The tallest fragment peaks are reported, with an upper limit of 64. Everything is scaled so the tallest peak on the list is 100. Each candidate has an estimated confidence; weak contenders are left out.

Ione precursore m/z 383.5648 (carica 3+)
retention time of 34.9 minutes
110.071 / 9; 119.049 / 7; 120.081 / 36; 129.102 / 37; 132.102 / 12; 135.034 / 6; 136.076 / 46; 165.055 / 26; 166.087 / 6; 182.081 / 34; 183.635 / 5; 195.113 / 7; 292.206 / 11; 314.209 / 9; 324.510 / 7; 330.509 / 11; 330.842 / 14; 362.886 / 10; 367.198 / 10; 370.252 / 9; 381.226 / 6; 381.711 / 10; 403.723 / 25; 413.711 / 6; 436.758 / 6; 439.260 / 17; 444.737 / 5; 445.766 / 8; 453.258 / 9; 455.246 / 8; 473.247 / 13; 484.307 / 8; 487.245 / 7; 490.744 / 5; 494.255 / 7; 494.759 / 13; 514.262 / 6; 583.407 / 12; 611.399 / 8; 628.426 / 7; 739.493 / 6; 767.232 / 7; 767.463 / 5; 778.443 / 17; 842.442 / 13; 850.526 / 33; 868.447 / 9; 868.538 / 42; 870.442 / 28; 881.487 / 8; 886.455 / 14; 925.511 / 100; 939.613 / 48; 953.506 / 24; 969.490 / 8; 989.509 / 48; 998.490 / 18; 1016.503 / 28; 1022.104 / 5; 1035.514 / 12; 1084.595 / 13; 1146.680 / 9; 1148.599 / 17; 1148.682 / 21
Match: RKVNIKEVY
Assignment confidence: 0.99
Mods: none; Chemical formula: C52H89N15O14; Calculated mass: 1147.6713 Da; Precursor mass error: +1.1 ppm; Share of listed intensity explained: 22%; Organism: Homo sapiens; Order not shown by the fragments: R1-I5
Ion assignments: 136.076 -> Imm-Y; 868.538 -> b7; 182.081 -> y1; 850.526 -> b7-H2O; 1148.682 -> parent; 583.407 -> a5; 370.252 -> b6^2+; 484.307 -> b8^2+; 611.399 -> b5; 739.493 -> b6; 183.635 -> b3-H2O^2+

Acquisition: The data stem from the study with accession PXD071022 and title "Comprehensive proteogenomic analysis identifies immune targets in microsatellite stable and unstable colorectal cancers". Taxonomy: Homo sapiens. Sample details: material: primary tumor tissue (colon); clinical group: colorectal adenocarcinoma; extract: HLA class I peptides (W6/32 immunoprecipitation). Digestion enzyme: none used. Mass spectrometer used: Orbitrap Ascend.